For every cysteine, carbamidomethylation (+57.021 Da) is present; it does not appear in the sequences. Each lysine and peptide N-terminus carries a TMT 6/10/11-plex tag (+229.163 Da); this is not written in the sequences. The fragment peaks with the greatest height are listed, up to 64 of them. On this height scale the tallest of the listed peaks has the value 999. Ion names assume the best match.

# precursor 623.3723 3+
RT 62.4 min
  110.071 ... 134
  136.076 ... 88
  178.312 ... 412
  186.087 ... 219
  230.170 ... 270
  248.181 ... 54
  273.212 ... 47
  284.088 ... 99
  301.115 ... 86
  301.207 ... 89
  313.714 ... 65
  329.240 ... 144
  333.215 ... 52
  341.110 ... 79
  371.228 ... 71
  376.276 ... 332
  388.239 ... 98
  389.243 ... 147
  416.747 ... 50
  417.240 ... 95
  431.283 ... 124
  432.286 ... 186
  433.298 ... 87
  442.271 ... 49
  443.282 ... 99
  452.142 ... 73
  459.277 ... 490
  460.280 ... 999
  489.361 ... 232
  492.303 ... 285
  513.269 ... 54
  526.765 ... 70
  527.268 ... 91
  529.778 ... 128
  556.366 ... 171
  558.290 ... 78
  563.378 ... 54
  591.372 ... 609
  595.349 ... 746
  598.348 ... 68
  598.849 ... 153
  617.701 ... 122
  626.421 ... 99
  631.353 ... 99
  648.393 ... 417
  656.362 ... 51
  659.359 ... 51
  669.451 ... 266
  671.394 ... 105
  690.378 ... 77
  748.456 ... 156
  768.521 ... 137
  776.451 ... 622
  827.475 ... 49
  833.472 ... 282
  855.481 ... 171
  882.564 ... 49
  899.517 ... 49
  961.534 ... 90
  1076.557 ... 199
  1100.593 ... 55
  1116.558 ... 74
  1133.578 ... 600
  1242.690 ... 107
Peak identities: {"immonium H": 110.071, "intact tag": 230.170, "y3++": 313.714, "y4++": 371.228, "y1+": 376.276, "b2+": 443.282, "y2+": 489.361, "b3+": 556.366, "p-NH3+++": 617.701, "y3+": 626.421, "b4+": 669.451, "b11++": 690.378, "b5+": 768.521, "b6+": 882.564, "y6+": 899.517, "y8+": 1100.593, "b10+": 1242.690}
Peptide call: NVLLVNSSADHLK
Match probability: 0.95
Monoisotopic mass: 1867.0933 Da; Precursor error: +1.0 ppm; Share of listed intensity explained: 20%; Measured neutral mass: 1867.095 Da

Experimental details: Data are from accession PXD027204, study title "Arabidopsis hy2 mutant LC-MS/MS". The sample was obtained from Arabidopsis thaliana. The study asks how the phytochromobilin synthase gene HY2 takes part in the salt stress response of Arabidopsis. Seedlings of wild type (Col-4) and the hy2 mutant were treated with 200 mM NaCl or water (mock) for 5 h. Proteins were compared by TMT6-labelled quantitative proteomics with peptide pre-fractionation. Conditions of this sample: strain: Col-4; material: seedlings; genotype: wild type; medium: half-strength Murashige and Skoog, 1% sucrose, agar; fraction: 5. The peptides come from proteins digested with trypsin. The fragmentation method was HCD, and the measurements were made on Orbitrap Fusion Lumos.